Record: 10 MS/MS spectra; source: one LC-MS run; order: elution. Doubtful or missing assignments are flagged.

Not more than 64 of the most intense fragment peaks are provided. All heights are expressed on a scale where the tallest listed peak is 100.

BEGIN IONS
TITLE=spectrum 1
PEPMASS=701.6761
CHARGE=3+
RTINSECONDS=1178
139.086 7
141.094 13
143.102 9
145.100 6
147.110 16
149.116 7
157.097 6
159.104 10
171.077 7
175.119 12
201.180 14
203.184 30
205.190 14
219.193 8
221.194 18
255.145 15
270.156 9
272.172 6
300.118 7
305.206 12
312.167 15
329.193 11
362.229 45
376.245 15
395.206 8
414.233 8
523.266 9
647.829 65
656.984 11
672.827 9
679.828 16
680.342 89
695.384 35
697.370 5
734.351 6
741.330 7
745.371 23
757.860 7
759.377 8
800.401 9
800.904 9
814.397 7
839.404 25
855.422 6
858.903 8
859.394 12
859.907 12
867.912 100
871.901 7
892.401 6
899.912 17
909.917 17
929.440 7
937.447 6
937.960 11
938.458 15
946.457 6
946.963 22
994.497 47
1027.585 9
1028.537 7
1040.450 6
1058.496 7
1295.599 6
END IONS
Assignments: 175.119 y1 +R, 272.172 y2 +P, 329.193 y3 +G, 759.377 y7, 1058.496 y10 +P[Oxidation]GE, 679.828 y13^2 +SGR, 362.229 b1 +[iTRAQ8plex]-G, 745.371 b5, 523.266 b8^2 +SGR, 672.827 b11^2 +P[Oxidation]GE, 757.860 b13^2 +P[Oxidation]G, 814.397 b14^2 +L, 255.145 y2-NH3, 312.167 y3-NH3, 695.384 y7-CH4SO, 994.497 y10-CH4SO, 647.829 y13-CH4SO^2, 680.342 prec-CH4SO^3
Proposed peptides:
1. [iTRAQ8plex]-GPNGDSGRP[Oxidation]GEP[Oxidation]GLM[Oxidation]GPR	70%

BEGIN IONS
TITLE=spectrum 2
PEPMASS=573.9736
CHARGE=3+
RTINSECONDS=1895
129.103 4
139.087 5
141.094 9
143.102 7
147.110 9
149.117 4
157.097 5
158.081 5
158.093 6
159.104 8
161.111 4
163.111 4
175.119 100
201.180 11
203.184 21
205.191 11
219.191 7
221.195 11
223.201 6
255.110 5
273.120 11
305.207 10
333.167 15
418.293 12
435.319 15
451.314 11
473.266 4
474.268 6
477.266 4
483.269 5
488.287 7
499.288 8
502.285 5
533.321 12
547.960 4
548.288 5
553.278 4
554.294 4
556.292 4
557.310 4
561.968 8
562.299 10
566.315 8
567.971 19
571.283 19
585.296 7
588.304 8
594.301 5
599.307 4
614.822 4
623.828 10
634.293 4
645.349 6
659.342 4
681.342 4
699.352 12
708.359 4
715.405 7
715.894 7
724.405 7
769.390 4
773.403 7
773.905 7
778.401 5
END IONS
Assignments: 175.119 y1 +R, 474.268 y4 +ALD, 588.304 y5 +N, 594.301 y7^2 +K[iTRAQ8plex]E[Cation:Ca], 418.293 b1 +[iTRAQ8plex]-L, 533.321 b2 +D, 623.828 b5^2 +K[iTRAQ8plex]E[Cation:Ca]N, 659.342 b6^2 +A, 715.894 b7^2 +L, 773.403 b8^2 +D, 158.093 y1-NH3, 273.120 y2-NH3, 571.283 y5-NH3, 585.296 y7-H2O^2, 614.822 b5-H2O^2, 567.971 prec-H2O^3, 773.905 b8^2 iso1
Proposed peptides:
1. [iTRAQ8plex]-LDK[iTRAQ8plex]ENALDR + a calcium ion in place of two protons (+37.947 Da) (site open)	75%
2. [iTRAQ8plex]-LDK[iTRAQ8plex]ENAIDR plus a calcium ion in place of two protons (+37.947 Da), site not determined	15%
Mass alone cannot separate the I and L versions.

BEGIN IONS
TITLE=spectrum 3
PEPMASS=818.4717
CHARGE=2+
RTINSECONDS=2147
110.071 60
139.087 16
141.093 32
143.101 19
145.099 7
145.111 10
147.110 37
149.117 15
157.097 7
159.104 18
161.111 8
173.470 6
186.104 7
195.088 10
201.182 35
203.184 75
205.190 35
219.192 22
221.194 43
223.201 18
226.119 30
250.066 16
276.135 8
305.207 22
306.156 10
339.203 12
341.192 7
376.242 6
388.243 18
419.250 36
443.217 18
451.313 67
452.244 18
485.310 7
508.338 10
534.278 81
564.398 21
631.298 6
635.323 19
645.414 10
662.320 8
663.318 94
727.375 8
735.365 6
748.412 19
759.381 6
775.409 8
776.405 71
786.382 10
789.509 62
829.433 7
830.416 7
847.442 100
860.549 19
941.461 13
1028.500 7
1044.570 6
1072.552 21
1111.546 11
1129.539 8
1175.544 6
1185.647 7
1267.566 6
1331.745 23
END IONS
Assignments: 451.313 y1 +K[iTRAQ8plex], 564.398 y2 +I, 789.509 y4 +PQ, 860.549 y5 +A, 419.250 b1 +[iTRAQ8plex]-N, 534.278 b2 +D, 663.318 b3 +E, 776.405 b4 +I, 847.442 b5 +A, 1072.552 b7 +PQ, 1185.647 b8 +I, 759.381 b4-NH3, 829.433 b5-H2O, 830.416 b5-NH3, 635.323 a3, 748.412 a4, 226.119 int. PQ, 339.203 int. PQI
Proposed peptides:
1. [iTRAQ8plex]-NDEIAPQIK[iTRAQ8plex]	99%

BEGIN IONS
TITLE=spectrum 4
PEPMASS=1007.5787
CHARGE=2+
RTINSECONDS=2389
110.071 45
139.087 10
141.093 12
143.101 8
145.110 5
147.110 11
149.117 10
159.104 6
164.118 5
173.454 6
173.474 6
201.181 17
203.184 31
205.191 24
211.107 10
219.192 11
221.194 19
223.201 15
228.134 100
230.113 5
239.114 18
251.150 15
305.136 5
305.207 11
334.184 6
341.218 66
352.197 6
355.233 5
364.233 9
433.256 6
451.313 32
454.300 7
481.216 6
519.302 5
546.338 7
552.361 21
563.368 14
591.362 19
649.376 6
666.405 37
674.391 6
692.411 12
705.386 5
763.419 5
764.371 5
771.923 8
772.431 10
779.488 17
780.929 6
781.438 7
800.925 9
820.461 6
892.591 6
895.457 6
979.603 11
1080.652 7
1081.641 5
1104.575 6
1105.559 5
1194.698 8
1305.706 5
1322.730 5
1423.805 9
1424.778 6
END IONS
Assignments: 451.313 y1 +K[iTRAQ8plex], 552.361 y2 +T, 666.405 y3 +N, 779.488 y4 +I, 892.591 y5 +L, 979.603 y6 +S, 1080.652 y7 +T, 1194.698 y8 +N, 1423.805 y10 +TQ, 780.929 y11^2 +H, 228.134 b2 +VQ, 341.218 b3 +L, 454.300 b4 +L, 591.362 b5 +H, 692.411 b6 +T, 820.461 b7 +Q, 649.376 y3-NH3, 1305.706 y9-NH3, 771.923 y11-H2O^2, 772.431 y11-NH3^2, 211.107 b2-NH3, 674.391 b6-H2O, 1104.575 b10-H2O, 1105.559 b10-NH3, 563.368 a5, 230.113 int. TQ, 239.114 int. HT, 251.150 int. LH, 334.184 int. LHT-H2O, 352.197 int. LHT, 355.233 int. QLL, 364.233 int. LLH, 481.216 int. HTQN, 110.071 immonium H
Proposed peptides:
1. VQLLHTQNTSLINTK[iTRAQ8plex]	99%

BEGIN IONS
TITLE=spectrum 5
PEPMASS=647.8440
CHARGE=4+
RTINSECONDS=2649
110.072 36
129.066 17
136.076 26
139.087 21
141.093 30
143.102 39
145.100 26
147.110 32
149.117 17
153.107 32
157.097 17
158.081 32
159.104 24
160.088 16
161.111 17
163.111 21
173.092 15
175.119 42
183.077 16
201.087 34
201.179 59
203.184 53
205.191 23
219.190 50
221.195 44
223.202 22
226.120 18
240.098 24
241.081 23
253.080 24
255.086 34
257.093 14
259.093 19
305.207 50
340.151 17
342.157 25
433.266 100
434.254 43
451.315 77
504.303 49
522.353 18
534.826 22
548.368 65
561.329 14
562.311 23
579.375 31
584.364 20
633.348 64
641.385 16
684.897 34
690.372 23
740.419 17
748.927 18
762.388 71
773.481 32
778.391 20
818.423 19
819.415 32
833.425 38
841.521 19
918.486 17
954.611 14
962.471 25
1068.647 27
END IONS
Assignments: 175.119 y1 +R, 841.521 y4 +SK[iTRAQ8plex]F, 954.611 y5 +L, 1068.647 y6 +N, 534.826 y6^2, 584.364 y7^2 +V, 641.385 y8^2 +N, 684.897 y9^2 +S, 748.927 y10^2 +Q, 433.266 b1 +[iTRAQ8plex]-Q, 504.303 b2 +A, 633.348 b3 +E, 762.388 b4 +E, 833.425 b5 +A, 962.471 b6 +E, 740.419 y10-NH3^2
Proposed peptides:
1. [iTRAQ8plex]-QAEEAEEQSNVNLSK[iTRAQ8plex]FR with an M+1 precursor	99%

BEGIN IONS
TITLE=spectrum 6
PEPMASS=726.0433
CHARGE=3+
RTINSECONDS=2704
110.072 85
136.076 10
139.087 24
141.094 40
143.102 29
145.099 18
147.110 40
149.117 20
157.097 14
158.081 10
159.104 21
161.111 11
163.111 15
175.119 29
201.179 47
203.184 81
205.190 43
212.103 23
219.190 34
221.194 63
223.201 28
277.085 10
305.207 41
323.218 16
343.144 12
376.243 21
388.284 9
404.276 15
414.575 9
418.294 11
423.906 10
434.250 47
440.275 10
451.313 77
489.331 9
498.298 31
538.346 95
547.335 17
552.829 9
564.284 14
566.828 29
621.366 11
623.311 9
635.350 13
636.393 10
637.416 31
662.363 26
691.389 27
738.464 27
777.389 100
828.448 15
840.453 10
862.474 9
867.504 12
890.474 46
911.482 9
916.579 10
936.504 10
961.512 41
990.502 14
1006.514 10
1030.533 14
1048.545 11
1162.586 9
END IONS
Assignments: 451.313 y1 +K[iTRAQ8plex], 538.346 y2 +S, 637.416 y3 +V, 738.464 y4 +T, 867.504 y5 +E, 434.250 b1 +[iTRAQ8plex]-E, 547.335 b2 +I, 662.363 b3 +D, 777.389 b4 +D, 890.474 b5 +L, 961.512 b6 +A, 1048.545 b7 +S, 1162.586 b8 +N, 1030.533 b7-H2O, 862.474 a5
Proposed peptides:
1. [iTRAQ8plex]-EIDDLASNM[Oxidation]ETVSK[iTRAQ8plex]	99%

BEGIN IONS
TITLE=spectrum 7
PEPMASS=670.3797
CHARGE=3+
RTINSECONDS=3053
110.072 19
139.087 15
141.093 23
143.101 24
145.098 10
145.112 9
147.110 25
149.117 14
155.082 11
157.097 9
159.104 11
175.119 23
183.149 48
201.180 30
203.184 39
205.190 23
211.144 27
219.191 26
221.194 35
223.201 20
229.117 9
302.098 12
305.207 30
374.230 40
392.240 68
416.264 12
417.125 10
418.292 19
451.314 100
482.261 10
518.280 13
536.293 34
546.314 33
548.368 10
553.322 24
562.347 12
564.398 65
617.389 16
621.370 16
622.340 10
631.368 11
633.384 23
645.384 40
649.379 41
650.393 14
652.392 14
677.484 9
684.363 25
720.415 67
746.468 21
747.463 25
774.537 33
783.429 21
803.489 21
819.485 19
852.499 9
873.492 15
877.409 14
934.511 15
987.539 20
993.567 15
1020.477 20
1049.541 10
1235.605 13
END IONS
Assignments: 451.314 y1 +K[iTRAQ8plex], 564.398 y2 +L, 677.484 y3 +I, 774.537 y4 +P, 392.240 b1 +[iTRAQ8plex]-S, 536.293 b3 +GS, 649.379 b4 +L, 720.415 b5 +A, 819.485 b6 +V, 934.511 b7 +D, 1049.541 b8 +N[Deamidated], 1235.605 b10 +AD, 518.280 b3-H2O, 631.368 b4-H2O, 302.098 int. DN[Deamidated]A, 417.125 int. DN[Deamidated]AD
Proposed peptides:
1. [iTRAQ8plex]-SGSLAVDN[Deamidated]ADPILK[iTRAQ8plex]	99%

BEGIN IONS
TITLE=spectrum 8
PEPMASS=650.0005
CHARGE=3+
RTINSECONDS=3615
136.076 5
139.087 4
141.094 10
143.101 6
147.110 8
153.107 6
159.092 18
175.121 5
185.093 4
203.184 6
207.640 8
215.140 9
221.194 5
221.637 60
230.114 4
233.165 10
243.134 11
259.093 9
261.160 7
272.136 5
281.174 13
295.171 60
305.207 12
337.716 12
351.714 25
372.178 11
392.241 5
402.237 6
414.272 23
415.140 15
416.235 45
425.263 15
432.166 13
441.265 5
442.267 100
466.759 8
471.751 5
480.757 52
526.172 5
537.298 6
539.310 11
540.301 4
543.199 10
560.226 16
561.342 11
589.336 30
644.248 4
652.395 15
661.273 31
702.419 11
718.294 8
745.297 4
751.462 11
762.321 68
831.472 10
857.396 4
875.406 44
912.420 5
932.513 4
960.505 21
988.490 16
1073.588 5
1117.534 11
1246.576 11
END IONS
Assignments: 175.121 y1 +R, 272.136 y2 +D[Dehydrated], 432.166 y3 +C[Carbamidomethyl], 560.226 y4 +Q, 661.273 y5 +T, 762.321 y6 +T, 875.406 y7 +L, 988.490 y8 +L, 1117.534 y9 +E, 1246.576 y10 +E, 442.267 b1 +[iTRAQ8plex]-H, 221.637 b1^2, 589.336 b2 +F, 295.171 b2^2, 702.419 b3 +L, 351.714 b3^2, 831.472 b4 +E, 416.235 b4^2, 960.505 b5 +E, 480.757 b5^2, 1073.588 b6 +L, 537.298 b6^2, 415.140 y3-NH3, 543.199 y4-NH3, 644.248 y5-NH3, 745.297 y6-NH3, 857.396 y7-H2O, 471.751 b5-H2O^2, 414.272 a1, 561.342 a2, 932.513 a5, 215.140 int. LT, 230.114 int. TQ, 233.165 int. FL-CO, 243.134 int. LE, 259.093 int. EE, 261.160 int. FL, 372.178 int. LEE
Proposed peptides:
1. [iTRAQ8plex]-HFLEELLTTQC[Carbamidomethyl]D[Dehydrated]R	90%

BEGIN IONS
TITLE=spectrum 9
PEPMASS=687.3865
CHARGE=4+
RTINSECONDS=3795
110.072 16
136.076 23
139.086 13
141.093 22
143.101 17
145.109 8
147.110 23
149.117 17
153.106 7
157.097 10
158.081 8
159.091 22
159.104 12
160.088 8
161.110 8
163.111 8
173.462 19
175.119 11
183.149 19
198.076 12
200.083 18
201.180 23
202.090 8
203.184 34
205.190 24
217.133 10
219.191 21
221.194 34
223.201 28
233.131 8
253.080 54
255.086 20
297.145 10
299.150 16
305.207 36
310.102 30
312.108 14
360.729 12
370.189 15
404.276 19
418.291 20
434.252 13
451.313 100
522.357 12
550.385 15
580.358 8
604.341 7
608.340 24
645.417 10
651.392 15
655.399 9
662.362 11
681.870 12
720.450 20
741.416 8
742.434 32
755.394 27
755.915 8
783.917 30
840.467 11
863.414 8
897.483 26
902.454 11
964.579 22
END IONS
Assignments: 451.313 y1 +K[iTRAQ8plex], 655.399 y3 +GF, 742.434 y4 +S, 434.252 b1 +[iTRAQ8plex]-E, 608.340 b5^2, 681.870 b6^2 +F, 755.394 b7^2 +F, 783.917 b8^2 +G, 840.467 b9^2 +I, 897.483 b10^2 +N, 136.076 immonium Y
Proposed peptides:
1. [iTRAQ8plex]-EAYK[iTRAQ8plex]DFFGINPISGFK[iTRAQ8plex] with an M+1 precursor	95%

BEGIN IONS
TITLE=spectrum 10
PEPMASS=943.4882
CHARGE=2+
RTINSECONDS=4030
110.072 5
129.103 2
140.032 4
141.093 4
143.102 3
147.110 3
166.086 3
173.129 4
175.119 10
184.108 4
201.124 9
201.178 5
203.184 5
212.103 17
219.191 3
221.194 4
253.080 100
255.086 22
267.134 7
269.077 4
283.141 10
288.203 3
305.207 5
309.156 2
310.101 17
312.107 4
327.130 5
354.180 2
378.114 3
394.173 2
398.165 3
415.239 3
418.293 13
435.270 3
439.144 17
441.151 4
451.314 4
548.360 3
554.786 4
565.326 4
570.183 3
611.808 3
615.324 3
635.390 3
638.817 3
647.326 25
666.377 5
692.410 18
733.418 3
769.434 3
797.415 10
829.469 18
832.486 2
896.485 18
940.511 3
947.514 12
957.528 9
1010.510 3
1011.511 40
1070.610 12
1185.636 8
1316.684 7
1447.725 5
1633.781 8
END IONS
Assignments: 166.086 y1 +F, 267.134 y2 +T, 418.293 b1 +[iTRAQ8plex]-I, 565.326 b2 +M[Oxidation], 666.377 b3 +T, 797.415 b4 +M, 896.485 b5 +V, 1011.511 b6 +D, 733.418 b4-CH4SO, 832.486 b5-CH4SO, 947.514 b6-CH4SO
Proposed peptides:
1. [iTRAQ8plex]-IM[Oxidation]TMVDPNAAGVVTF	99%

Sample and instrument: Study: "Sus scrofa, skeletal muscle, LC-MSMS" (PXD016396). Sampled organism(s): Sus scrofa domesticus. Conditions of this sample: run type: fraction series; strain: Duroc x Landrace x Large White crossbred; material: longissimus dorsi skeletal muscle; multiplexed diets: control (1.31% lysine), lysine deficiency (0.83% lysine), lysine rescue, pooled reference; fraction: 8. Protein cleavage by trypsin. Precursors were fragmented using HCD; instrument: Orbitrap Fusion.